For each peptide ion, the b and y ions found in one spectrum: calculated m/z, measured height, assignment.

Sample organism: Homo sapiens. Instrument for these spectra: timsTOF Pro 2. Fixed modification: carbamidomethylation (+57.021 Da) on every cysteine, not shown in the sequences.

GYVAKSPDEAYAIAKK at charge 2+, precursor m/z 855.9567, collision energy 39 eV
1) 275.208[100] y_2
2) 320.160[73] b_3
3) 459.329[64] y_4
4) 606.325[80] b_6
5) 1105.589[59] y_10
6) 1192.621[26] y_11

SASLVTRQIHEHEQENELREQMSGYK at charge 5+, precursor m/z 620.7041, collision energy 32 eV
1) 246.108[64] b_3
2) 310.176[65] y_2
3) 359.193[67] b_4
4) 367.198[46] y_3
5) 454.230[65] y_4
6) 478.780[59] b_9^2+
7) 556.282[82] y_9^2+
8) 611.831[100] b_11^2+
9) 677.825[98] y_11^2+
10) 713.329[45] y_6
11) 742.346[77] y_12^2+
12) 744.881[66] b_13^2+
13) 806.375[42] y_13^2+
14) 939.426[47] y_15^2+
15) 998.472[32] y_8
16) 1003.947[68] y_16^2+
17) 1129.567[29] b_19^2+

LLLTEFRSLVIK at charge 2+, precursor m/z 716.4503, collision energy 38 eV
1) 227.175[24] b_2
2) 260.197[68] y_2
3) 340.259[69] b_3
4) 359.265[41] y_3
5) 441.307[57] b_4
6) 559.381[21] y_5
7) 715.482[64] y_6
8) 717.418[60] b_6
9) 862.551[62] y_7
10) 873.519[59] b_7
11) 991.594[24] y_8
12) 1073.635[47] b_9
13) 1092.641[63] y_9
14) 1172.704[47] b_10
15) 1205.725[100] y_10
16) 1285.788[64] b_11

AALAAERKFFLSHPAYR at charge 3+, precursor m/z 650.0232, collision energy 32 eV
1) 256.166[50] b_3
2) 327.203[37] b_4
3) 398.240[27] b_5
4) 553.311[3] b_10^2+
5) 775.915[55] y_12^2+
6) 811.434[100] y_13^2+
7) 846.952[50] y_14^2+
8) 939.013[18] y_16^2+

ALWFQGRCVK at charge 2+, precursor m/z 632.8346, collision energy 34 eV
1) 246.181[9] y_2
2) 371.208[22] b_3
3) 406.212[14] y_3
4) 518.276[9] b_4
5) 562.313[16] y_4
6) 619.334[55] y_5
7) 646.335[4] b_5
8) 703.356[10] b_6
9) 747.393[47] y_6
10) 859.457[7] b_7
11) 894.461[100] y_7
12) 1019.488[4] b_8
13) 1080.541[42] y_8
14) 1118.556[8] b_9
15) 1193.625[7] y_9

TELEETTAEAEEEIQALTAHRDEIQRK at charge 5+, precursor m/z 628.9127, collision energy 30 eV
1) 544.357[93] y_4
2) 627.339[58] y_10^2+
3) 719.400[44] y_12^2+
4) 783.429[100] y_13^2+
5) 788.426[94] y_6
6) 804.362[35] b_7
7) 969.014[74] y_16^2+
8) 1004.442[41] b_9
9) 1075.479[8] b_10
10) 1169.093[73] y_20^2+

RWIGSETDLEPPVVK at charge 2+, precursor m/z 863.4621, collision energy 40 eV
1) 442.302[38] y_4
2) 539.355[100] y_5
3) 729.368[40] b_6
4) 781.482[58] y_7
5) 945.442[63] b_8
6) 1058.526[73] b_9
7) 1187.569[53] b_10
8) 1270.652[17] y_12
9) 1383.737[42] y_13
10) 1480.743[48] b_13

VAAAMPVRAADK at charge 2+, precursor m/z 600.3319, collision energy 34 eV
1) 242.150[29] b_3
2) 313.187[29] b_4
3) 404.214[17] y_4
4) 444.228[16] b_5
5) 560.315[15] y_5
6) 659.383[2] y_6
7) 756.436[100] y_7
8) 887.477[25] y_8
9) 938.524[16] b_10
10) 958.514[30] y_9
11) 1029.551[20] y_10
12) 1053.551[9] b_11
13) 1100.588[8] y_11